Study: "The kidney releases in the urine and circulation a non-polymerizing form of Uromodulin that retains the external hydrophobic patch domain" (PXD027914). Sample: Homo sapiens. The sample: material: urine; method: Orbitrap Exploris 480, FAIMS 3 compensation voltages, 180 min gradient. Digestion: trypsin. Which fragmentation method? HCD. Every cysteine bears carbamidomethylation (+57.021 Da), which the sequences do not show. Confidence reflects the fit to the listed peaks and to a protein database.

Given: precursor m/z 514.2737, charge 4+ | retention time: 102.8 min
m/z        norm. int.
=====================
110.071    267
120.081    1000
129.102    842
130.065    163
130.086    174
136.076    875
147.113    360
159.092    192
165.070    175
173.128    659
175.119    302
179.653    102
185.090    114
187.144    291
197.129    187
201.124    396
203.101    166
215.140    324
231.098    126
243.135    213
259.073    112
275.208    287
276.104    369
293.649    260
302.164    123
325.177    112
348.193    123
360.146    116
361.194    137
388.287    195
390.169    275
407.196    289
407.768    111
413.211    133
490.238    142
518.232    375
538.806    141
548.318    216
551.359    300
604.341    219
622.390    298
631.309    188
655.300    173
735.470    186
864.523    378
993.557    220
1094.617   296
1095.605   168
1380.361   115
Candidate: LEM[Oxidation]QIESLTEELAYLKK (confident)
Modifications: oxidation on M3
Precursor mass error: +0.2 ppm
Bond coverage: 14 of 16
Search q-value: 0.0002
Protein match: Keratin, type I cytoskeletal 10 (KRT10, P13645)
Position in protein: 269-285
Observed mass: 2053.066 Da
Stretches of unproven order: L1-E2, E6-S7
Assignments: {"147.113": "y1", "275.208": "y2", "388.287": "y3", "551.359": "y4", "622.390": "y5", "735.470": "y6", "864.523": "y7", "993.557": "y8", "1094.617": "y9", "604.341": "y10²⁺", "243.135": "b2", "390.169": "b3", "518.232": "b4", "631.309": "b5", "129.102": "y1-H2O", "130.086": "y1-NH3", "538.806": "y9-H2O²⁺", "215.140": "a2", "173.128": "SL-CO internal", "201.124": "SL internal", "203.101": "TE-CO internal", "231.098": "TE internal", "276.104": "M[Oxidation]Q internal", "348.193": "LAY internal", "136.076": "Y immonium"}